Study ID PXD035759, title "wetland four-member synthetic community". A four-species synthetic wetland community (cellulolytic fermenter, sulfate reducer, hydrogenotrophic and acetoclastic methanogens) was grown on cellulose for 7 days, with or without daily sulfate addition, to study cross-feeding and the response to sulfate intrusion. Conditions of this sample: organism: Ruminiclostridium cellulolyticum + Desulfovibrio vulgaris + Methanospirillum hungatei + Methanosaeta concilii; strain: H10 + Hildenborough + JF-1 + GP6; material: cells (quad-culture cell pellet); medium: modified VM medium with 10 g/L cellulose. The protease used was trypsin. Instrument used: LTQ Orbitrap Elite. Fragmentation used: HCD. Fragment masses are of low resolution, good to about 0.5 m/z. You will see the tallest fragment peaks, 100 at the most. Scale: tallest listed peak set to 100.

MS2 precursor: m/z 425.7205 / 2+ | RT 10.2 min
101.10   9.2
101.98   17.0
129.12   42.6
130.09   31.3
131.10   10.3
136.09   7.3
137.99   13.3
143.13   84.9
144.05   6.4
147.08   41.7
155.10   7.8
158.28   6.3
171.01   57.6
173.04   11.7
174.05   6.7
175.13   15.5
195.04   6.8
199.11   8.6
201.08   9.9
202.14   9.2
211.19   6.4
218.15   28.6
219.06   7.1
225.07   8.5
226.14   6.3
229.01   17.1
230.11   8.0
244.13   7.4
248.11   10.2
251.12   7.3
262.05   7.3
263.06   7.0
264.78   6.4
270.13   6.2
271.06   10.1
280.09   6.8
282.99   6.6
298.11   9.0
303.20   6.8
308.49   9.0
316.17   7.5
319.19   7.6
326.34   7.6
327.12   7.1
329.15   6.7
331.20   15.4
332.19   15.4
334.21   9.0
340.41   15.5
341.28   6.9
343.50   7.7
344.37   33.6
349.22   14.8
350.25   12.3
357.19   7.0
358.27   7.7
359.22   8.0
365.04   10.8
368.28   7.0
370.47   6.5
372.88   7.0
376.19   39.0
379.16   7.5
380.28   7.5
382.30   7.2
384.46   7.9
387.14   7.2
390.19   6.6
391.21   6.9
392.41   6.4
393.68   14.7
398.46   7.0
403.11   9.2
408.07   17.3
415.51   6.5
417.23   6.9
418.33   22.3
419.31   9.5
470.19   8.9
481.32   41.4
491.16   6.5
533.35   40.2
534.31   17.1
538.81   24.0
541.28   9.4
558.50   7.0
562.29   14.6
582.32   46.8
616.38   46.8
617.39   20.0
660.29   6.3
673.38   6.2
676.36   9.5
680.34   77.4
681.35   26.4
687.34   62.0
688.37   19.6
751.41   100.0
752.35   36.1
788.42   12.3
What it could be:
1) VAM(ox)DSLAK: almost certain, 99%
Chemical formula: C35H63N9O13S; Calculated mass: 849.4266 Da; Mass error: -0.2 ppm; Matched intensity: 39%; Cleavages seen: 7 of 7; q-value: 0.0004; Source protein: Penicillin-binding protein 2 (Ccel_2560, B8I6C3); Species: Ruminiclostridium cellulolyticum; Stretches of unproven order: none
Assigned peaks: 129.12 (y1-H2O), 143.13 (a2), 147.08 (y1), 171.01 (b2), 218.15 (y2), 331.20 (y3), 376.19 (y7++), 418.33 (y4), 533.35 (y5), 534.31 (y5 13C), 676.36 (a7), 680.34 (y6), 681.35 (y6 13C), 751.41 (y7), 752.35 (y7 13C)